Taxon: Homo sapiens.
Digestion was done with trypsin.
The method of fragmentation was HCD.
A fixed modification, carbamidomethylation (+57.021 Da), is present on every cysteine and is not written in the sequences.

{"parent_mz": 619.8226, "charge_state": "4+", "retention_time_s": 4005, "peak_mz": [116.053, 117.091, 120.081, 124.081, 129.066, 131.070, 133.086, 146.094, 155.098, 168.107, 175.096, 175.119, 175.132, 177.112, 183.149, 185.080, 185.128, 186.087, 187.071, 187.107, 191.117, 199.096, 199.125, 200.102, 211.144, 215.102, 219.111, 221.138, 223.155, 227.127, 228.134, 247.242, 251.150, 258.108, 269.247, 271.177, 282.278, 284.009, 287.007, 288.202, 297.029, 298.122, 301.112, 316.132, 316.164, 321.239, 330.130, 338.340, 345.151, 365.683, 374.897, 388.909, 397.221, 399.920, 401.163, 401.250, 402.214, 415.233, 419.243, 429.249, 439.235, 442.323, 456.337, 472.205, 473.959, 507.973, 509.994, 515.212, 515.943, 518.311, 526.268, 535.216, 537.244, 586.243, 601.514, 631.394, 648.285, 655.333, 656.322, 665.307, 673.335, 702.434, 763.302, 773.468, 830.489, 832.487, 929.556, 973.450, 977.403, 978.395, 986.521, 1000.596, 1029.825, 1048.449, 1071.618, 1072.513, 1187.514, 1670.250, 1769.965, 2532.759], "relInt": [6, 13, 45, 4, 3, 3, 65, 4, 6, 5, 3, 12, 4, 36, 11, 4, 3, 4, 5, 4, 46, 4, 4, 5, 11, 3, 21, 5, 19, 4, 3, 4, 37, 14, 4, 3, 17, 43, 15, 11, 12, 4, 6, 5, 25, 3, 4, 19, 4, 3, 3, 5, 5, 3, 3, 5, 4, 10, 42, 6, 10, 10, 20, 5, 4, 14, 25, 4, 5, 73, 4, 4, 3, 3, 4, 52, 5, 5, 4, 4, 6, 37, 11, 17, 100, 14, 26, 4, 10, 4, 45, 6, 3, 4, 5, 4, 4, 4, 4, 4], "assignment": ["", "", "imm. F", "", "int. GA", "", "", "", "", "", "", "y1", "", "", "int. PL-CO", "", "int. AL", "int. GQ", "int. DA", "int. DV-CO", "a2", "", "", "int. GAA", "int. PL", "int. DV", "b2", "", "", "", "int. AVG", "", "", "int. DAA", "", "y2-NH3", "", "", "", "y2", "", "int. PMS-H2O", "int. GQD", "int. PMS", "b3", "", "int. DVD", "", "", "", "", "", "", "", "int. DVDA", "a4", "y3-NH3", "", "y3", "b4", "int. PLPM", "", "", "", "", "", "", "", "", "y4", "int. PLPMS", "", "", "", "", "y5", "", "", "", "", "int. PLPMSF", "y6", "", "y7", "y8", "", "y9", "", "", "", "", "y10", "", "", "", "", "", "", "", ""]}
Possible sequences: {"AFPLPMSFGQDVDAAVGAALVMLR": "almost certain, 99%"}
Monoisotopic mass: 2475.2654 Da
Bond coverage: 13 of 23
Protein match: Sedoheptulokinase (SHPK, Q9UHJ6)
Residues: 447-470
Order not shown by the fragments: A1-F2, P5-A14